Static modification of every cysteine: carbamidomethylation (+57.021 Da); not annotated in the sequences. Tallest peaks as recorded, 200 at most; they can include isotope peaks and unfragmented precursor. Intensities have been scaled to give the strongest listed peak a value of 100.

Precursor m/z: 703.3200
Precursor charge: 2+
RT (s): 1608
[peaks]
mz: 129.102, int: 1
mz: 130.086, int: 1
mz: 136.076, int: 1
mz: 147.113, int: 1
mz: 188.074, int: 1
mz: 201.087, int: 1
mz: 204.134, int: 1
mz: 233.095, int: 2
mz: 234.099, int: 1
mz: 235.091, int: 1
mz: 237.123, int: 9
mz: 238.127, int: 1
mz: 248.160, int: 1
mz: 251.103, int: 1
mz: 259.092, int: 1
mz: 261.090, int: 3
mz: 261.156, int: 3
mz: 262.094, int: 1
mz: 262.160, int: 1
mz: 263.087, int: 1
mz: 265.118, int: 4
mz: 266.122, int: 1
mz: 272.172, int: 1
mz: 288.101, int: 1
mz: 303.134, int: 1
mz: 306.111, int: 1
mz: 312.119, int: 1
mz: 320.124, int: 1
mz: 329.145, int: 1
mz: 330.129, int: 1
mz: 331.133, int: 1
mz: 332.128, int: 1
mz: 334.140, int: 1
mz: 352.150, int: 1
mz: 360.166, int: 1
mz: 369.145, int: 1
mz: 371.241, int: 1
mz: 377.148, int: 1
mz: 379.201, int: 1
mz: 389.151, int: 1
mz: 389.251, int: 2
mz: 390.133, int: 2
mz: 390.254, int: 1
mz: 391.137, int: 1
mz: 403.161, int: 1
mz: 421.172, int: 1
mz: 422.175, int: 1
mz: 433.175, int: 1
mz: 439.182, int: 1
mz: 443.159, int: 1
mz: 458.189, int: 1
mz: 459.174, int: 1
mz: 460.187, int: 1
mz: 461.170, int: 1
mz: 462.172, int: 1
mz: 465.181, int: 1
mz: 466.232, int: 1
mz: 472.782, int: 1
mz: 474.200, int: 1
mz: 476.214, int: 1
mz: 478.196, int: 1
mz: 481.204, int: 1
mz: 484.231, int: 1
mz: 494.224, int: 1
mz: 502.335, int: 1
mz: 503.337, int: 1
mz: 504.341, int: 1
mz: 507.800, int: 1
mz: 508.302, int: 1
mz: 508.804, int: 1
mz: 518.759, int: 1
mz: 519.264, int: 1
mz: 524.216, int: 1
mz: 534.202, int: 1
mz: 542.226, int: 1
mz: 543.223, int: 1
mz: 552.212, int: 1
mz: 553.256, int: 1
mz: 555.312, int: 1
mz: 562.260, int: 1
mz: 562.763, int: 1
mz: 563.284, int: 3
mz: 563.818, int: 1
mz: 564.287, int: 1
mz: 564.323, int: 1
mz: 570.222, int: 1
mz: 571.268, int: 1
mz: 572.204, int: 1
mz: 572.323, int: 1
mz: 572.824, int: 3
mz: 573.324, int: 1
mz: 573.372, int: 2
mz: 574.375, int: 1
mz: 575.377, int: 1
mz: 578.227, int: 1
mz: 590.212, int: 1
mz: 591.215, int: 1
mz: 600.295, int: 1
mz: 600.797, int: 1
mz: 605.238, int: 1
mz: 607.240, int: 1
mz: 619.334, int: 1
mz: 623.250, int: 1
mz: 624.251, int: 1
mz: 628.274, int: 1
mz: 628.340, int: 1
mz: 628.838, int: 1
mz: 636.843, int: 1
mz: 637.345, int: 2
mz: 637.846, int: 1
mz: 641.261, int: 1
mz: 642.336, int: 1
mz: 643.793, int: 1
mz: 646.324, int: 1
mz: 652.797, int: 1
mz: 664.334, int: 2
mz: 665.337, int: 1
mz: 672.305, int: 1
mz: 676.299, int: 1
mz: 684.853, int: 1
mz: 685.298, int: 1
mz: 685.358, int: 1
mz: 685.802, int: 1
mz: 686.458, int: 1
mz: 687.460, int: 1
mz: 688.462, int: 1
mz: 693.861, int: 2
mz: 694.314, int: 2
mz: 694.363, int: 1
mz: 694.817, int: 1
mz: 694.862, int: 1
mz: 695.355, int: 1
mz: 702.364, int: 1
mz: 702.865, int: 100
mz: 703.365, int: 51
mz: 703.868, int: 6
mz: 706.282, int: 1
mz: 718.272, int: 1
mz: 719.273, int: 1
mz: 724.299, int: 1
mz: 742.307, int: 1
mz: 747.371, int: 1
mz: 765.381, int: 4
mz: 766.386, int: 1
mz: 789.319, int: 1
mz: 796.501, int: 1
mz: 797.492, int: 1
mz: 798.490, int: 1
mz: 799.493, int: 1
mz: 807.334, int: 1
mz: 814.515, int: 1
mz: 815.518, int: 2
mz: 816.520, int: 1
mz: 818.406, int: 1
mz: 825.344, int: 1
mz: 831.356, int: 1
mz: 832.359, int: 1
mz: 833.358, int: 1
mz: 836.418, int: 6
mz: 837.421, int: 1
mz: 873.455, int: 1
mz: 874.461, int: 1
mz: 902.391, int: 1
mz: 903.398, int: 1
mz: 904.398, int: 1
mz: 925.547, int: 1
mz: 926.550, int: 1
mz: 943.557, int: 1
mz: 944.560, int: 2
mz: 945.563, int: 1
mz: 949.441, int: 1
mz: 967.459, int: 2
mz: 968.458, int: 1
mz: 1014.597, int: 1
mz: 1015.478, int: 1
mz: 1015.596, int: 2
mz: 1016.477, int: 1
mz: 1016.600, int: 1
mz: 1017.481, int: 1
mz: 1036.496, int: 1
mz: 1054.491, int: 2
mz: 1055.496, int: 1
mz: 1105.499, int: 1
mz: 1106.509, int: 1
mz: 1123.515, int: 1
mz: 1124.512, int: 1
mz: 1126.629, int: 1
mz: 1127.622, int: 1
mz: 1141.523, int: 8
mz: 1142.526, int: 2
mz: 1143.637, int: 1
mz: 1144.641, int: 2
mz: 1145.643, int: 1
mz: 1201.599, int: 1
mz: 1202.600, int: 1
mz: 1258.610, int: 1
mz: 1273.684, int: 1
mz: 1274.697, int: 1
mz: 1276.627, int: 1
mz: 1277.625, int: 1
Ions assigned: 129.102 y(1)-18; 130.086 y(1)-17; 136.076 immonium Y; 147.113 y(1); 233.095 internal MT; 234.099 internal MT 13C; 237.123 a(2); 238.127 a(2) 13C; 248.160 y(2); 251.103 internal YS; 265.118 b(2); 266.122 b(2) 13C; 288.101 internal SSM-18; 306.111 internal SSM; 334.140 b(3)-18; 352.150 b(3); 377.148 internal SSMA; 379.201 y(3); 421.172 b(4)-18; 422.175 b(4)-18 13C; 439.182 b(4); 466.232 y(4); 484.231 y(9)(2+); 542.226 a(5); 552.212 b(5)-18; 562.260 y(11)-18(2+); 562.763 y(11)-18(2+) 13C; 563.284 y(5); 564.287 y(5) 13C; 570.222 b(5); 571.268 y(11)(2+); 623.250 b(6)-18; 624.251 b(6)-18 13C; 641.261 b(6); 643.793 y(12)-18(2+); 646.324 y(6)-18; 652.797 y(12)(2+); 664.334 y(6); 665.337 y(6) 13C; 694.314 precursor-18(2+); 694.817 precursor-18(2+) 13C; 724.299 b(7)-18; 742.307 b(7); 747.371 y(7)-18; 765.381 y(7); 766.386 y(7) 13C; 818.406 y(8)-18; 825.344 b(8)-18; 836.418 y(8); 837.421 y(8) 13C; 949.441 y(9)-18; 967.459 y(9); 968.458 y(9) 13C; 1054.491 y(10); 1055.496 y(10) 13C; 1123.515 y(11)-18; 1124.512 y(11)-18 13C; 1141.523 y(11); 1142.526 y(11) 13C
Putative peptide: TYSSMATTPSMTK
Confidence: 99%
Not ruled out: none in contention
Modifications: none
Mass error: -0.8 ppm
Explained intensity: 22%
Order not shown by the fragments: none
Apparently also in the isolation window: MEEAEQLALKGGK/2 at m/z 702.36, with 204.134 y(2); 261.090 b(2); 261.156 y(3); 389.251 y(4); 390.133 b(3); 461.170 b(4); 502.335 y(5); 573.372 y(6); 590.212 b(5); 686.458 y(7); 718.272 b(6); 814.515 y(8); 831.356 b(7); 902.391 b(8); 943.557 y(9); 1014.597 y(10); 1015.478 b(9); 1143.637 y(11)

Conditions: Recorded for this sample: run type: standard. The experiment used HCD for fragmentation. Source: synthetic peptides.